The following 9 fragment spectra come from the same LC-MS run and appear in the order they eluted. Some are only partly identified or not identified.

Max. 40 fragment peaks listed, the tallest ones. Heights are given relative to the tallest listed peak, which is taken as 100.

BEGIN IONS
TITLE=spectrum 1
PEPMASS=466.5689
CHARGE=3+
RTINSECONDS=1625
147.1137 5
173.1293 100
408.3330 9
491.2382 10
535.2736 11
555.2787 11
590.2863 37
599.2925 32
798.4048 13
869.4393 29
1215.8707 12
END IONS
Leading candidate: SLEAQADK(+57.02)YSTK - very low; or SLEAQADKYSTK(+57.02) - very low; or SLEAQAD(+57.02)KYSTK - very low
The doubt is over which residue is modified.
Neutral mass: 1396.685 Da
What each peak is (first sequence):
y1: 147.11
a2: 173.13
y10-H2O(2+): 590.29
y10(2+): 599.29
y6: 798.40
y7: 869.44

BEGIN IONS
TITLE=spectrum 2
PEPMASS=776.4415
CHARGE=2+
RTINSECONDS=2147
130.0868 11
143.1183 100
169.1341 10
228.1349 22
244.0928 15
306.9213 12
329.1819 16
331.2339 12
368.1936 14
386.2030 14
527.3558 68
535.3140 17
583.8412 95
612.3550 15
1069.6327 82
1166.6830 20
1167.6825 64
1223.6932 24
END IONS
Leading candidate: (+57.02)-IGTGPPTESKPVIAK - low
Neutral mass: 1550.868 Da
What each peak is:
y1-NH3: 130.09
a1: 143.12
b2: 228.13
b3: 329.18
y3: 331.23
b4-H2O: 368.19
b4: 386.20
y5: 527.36
y10(2+): 535.31
y11(2+): 583.84
y12(2+): 612.36
y10: 1069.63
y11: 1166.68
y12: 1223.69

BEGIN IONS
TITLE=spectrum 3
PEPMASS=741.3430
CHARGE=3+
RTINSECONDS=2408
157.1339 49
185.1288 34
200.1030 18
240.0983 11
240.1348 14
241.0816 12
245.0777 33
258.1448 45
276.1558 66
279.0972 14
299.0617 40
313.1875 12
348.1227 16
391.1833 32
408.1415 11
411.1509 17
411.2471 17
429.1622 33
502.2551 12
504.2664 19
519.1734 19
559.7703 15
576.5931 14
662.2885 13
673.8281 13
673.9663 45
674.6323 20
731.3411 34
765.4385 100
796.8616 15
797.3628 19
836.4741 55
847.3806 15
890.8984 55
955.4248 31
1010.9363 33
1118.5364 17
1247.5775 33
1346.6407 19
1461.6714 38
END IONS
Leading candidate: LAQESTMDVEN(+0.98)DKQQLDEK - fairly high; or LAQESTMDVENDKQ(+0.98)QLDEK - very low; or LAQESTMDVENDKQQ(+0.98)LDEK - very low
The doubt is over which residue is modified.
Monoisotopic mass: 2221.0056 Da
Share of listed intensity explained: 61%
Neutral mass: 2221.007 Da
Order not shown by the fragments: L1-A2, D12-Q15, E18-K19
What each peak is (first sequence):
a2: 157.13
b2: 185.13
AQ internal: 200.10
EN(+0.98) internal: 245.08
y2-H2O: 258.14
y2: 276.16
b3: 313.19
TMD internal: 348.12
y3: 391.18
y8(2+): 502.26
y4: 504.27
y9(2+): 559.77
y11(2+): 673.83
y12(2+): 731.34
y13(2+): 796.86
y13(2+) iso1: 797.36
y14(2+): 847.38
y15(2+): 890.90
y16(2+): 955.42
y17-NH3(2+): 1010.94
y9: 1118.54
y10: 1247.58
y11: 1346.64
y12: 1461.67

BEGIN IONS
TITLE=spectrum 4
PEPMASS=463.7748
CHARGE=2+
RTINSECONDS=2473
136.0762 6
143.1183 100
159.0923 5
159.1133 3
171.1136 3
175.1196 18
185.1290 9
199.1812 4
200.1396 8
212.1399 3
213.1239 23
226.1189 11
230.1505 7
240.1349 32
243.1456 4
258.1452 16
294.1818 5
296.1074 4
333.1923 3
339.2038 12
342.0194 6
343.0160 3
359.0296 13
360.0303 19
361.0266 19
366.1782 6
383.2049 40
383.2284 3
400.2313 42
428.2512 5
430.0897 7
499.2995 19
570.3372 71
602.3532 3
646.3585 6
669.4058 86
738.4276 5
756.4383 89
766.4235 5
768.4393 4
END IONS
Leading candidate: (+57.02)-LSVAVPQR - fairly high
Monoisotopic mass: 925.5345 Da
Share of listed intensity explained: 76%
Neutral mass: 925.535 Da
Order not shown by the fragments: P6-Q7
What each peak is:
a1: 143.12
b1: 171.11
y1: 175.12
PQ internal: 226.12
a2: 230.15
b2-H2O: 240.13
b2: 258.15
b3-H2O: 339.20
y3-NH3: 383.20
y3: 400.23
b4: 428.25
y4: 499.30
y5: 570.34
y6: 669.41
y7-H2O: 738.43
y7: 756.44

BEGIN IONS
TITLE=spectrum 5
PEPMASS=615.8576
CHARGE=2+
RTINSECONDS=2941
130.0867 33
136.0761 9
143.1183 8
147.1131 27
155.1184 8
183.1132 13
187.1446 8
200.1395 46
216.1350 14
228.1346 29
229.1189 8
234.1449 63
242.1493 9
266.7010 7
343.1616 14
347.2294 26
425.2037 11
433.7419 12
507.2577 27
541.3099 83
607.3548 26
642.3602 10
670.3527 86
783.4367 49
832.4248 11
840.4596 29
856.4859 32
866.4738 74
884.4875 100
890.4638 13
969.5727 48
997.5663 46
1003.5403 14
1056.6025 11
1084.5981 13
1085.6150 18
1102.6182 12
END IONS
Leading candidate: (+57.02)-RVLDELTLSK - medium
Neutral mass: 1229.701 Da
What each peak is:
y1-NH3: 130.09
y1: 147.11
y2-H2O: 216.14
LD internal: 229.12
y2: 234.14
y3: 347.23
b7-H2O(2+): 433.74
b4: 541.31
a5: 642.36
b5: 670.35
b6: 783.44
a7: 856.49
b7-H2O: 866.47
b7: 884.49
a8: 969.57
b8: 997.57
a9: 1056.60
b9: 1084.60

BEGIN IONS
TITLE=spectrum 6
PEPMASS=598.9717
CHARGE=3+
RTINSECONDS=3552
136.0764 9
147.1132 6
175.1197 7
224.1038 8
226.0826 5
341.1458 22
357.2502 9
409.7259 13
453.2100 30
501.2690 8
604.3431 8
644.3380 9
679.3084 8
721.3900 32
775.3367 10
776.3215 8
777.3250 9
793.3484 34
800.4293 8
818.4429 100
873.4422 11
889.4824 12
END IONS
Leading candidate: (+57.02)-SPPNPENIAPGYSGPLK - medium
Neutral mass: 1793.893 Da
What each peak is:
Y immonium: 136.08
y1: 147.11
b2-H2O: 224.10
NPE internal: 341.15
y3: 357.25
y8(2+): 409.73
b4: 453.21
b6: 679.31
y7: 721.39
b7-H2O: 775.34
b7-NH3: 776.32
b7: 793.35
y8-H2O: 800.43
y8: 818.44
y9: 889.48

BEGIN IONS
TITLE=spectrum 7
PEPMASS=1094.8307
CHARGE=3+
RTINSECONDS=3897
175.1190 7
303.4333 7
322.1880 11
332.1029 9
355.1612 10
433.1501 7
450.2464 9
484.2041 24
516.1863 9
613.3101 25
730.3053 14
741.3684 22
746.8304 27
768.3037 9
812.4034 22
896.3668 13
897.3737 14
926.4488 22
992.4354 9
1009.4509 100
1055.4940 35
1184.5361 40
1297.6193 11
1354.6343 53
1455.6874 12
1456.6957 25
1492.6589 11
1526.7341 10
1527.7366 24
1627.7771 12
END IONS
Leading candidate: (+57.02)-C(+57.02)NTTPHQIPQEEYTATGLEENAQYQFR - medium
Neutral mass: 3281.470 Da
What each peak is:
y1: 175.12
y2: 322.19
b2: 332.10
PQE internal: 355.16
b3: 433.15
y3: 450.25
PQEE internal: 484.20
b4-H2O: 516.19
y4: 613.31
y5: 741.37
b12(2+): 746.83
b6: 768.30
y6: 812.40
b7: 896.37
b7 iso1: 897.37
y7: 926.45
b8-NH3: 992.44
b8: 1009.45
y8: 1055.49
y9: 1184.54
y10: 1297.62
y11: 1354.63
y12: 1455.69
b12: 1492.66
y13: 1526.73
y14: 1627.78

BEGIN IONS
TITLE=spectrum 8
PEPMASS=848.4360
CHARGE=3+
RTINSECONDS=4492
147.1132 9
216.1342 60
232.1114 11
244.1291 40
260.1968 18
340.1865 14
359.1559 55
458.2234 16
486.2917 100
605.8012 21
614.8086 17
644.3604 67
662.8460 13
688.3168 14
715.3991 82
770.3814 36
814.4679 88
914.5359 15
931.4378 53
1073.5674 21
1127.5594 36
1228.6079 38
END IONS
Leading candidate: (+57.02)-SVDVTEKDPVTLEC(+57.02)VVAGTPELK - medium
Neutral mass: 2542.286 Da
What each peak is:
y1: 147.11
a2: 216.13
b2: 244.13
y2: 260.20
PEL internal: 340.19
b3: 359.16
b4: 458.22
y4: 486.29
b11-H2O(2+): 605.80
b11(2+): 614.81
y6: 644.36
b6: 688.32
y7: 715.40
y8: 814.47
b8: 931.44
y10: 1073.57
b10: 1127.56
b11: 1228.61

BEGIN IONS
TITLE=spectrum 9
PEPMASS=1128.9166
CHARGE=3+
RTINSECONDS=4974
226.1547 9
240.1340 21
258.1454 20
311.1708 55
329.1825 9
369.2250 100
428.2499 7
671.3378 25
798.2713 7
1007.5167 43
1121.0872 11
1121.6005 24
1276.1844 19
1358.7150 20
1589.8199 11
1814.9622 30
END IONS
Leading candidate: (+57.02)-VTAVNEYGPGVPTDIPKPVLASDPLSEPDPPR - low
Neutral mass: 3383.728 Da
What each peak is:
PK internal: 226.15
b2-H2O: 240.13
b2: 258.15
b3-H2O: 311.17
b3: 329.18
y3: 369.23
b4: 428.25
b6: 671.34
y9: 1007.52
y21(2+): 1121.09
y25(2+): 1276.18
y15: 1589.82
y17: 1814.96

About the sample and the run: The material is from Mus musculus. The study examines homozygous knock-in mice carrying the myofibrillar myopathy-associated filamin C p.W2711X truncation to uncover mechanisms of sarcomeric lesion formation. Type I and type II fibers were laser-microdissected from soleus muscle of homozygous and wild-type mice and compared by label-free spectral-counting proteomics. Proteins were subjected to digestion with trypsin. The instrument used was Q Exactive.